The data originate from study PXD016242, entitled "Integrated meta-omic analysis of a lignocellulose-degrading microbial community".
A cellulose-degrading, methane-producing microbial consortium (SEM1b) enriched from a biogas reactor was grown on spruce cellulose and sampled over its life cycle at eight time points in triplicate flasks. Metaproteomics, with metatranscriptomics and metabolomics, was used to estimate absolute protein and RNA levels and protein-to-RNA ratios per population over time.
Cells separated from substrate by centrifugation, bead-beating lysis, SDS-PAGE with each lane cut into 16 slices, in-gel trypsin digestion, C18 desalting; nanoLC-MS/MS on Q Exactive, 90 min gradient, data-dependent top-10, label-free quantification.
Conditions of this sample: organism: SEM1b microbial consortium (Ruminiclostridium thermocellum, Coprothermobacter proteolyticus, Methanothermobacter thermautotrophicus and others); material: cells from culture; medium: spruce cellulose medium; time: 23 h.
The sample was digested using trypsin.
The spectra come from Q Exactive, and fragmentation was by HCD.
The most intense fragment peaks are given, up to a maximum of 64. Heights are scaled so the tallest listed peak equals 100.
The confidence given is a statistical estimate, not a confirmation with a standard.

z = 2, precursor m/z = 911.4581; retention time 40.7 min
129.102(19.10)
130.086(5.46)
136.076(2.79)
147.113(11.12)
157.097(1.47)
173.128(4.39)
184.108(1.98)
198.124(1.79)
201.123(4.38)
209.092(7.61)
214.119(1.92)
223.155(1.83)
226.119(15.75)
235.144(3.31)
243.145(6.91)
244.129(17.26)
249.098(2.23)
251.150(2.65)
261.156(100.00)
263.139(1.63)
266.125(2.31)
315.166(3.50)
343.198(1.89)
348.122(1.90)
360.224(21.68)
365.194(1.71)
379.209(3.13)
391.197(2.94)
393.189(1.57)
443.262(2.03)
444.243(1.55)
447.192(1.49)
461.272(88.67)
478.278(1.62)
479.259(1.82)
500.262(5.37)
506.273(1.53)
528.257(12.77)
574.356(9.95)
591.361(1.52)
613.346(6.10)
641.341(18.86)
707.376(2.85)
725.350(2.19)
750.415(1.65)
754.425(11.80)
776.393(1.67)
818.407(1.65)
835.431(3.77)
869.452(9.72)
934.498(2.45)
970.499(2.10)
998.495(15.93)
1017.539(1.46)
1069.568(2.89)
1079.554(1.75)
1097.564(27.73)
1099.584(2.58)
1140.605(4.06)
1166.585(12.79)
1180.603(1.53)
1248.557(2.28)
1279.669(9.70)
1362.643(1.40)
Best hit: YVQHILDEVC(+47.98)ITVNK
Certainty: 90%
Competing matches: none found
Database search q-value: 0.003
Protein: Serine hydroxymethyltransferase (glyA, A3DEB1)
Position in protein: 329-343
Species: Acetivibrio thermocellus
Order not fixed by the main ion series: Y1-V2
Annotation:
- 129.102: y1-H2O
- 130.086: y1-NH3
- 136.076: imm. Y
- 147.113: y1
- 173.128: int(TV-CO)
- 201.123: int(TV)
- 214.119: int(VN)
- 223.155: int(HI-CO)
- 235.144: a2
- 243.145: y2-H2O
- 244.129: y2-NH3
- 251.150: int(HI)
- 261.156: y2
- 263.139: b2
- 266.125: int(QH)
- 315.166: int(TVN)
- 343.198: y3-NH3
- 360.224: y3
- 365.194: int(VQH)
- 379.209: int(QHI)
- 391.197: b3
- 443.262: y4-H2O
- 444.243: y4-NH3
- 461.272: y4
- 478.278: int(VQHI)
- 479.259: int(HILD)
- 500.262: a4
- 528.257: b4
- 574.356: y5
- 613.346: a5
- 641.341: b5
- 725.350: y6
- 754.425: b6
- 869.452: b7
- 970.499: a8
- 998.495: b8
- 1069.568: a9
- 1079.554: b9-H2O
- 1097.564: b9
- 1248.557: b10